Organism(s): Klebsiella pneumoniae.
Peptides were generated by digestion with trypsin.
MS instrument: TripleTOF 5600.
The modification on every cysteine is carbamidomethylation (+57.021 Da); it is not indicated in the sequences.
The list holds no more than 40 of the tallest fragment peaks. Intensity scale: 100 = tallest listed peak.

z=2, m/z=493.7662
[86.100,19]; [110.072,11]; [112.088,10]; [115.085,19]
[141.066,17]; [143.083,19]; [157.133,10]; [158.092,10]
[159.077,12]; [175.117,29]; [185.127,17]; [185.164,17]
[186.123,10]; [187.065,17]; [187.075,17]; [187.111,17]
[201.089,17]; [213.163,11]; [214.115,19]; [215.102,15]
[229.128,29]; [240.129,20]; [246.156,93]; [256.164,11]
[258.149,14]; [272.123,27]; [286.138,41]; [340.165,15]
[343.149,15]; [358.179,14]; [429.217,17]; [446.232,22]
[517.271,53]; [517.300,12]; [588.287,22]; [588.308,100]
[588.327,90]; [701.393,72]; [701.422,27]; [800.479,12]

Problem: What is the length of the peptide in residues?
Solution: 10 residues in total.

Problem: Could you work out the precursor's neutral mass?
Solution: With 1.00728 as the proton mass, (m/z − 1.00728) × 2 = 985.518 Da.

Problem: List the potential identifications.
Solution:
#1 ADVLAAAEAR (99%)

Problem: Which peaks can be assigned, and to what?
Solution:
175.117: y1 +R
246.156: y2 +A
446.232: y4 +AE
517.271: y5 +A
588.308: y6 +A
701.393: y7 +L
187.075: b2 +AD
286.138: b3 +V
158.092: y1-NH3
229.128: y2-NH3
429.217: y4-NH3
159.077: a2
258.149: a3
115.085: AA-CO internal
143.083: AA internal
157.133: LA-CO internal
185.127: LA internal
215.102: DV internal
256.164: LAA internal
272.123: AAE internal
112.088: immonium R-NH3

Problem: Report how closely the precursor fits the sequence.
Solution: Computed m/z 493.7669, giving -1.4 ppm error.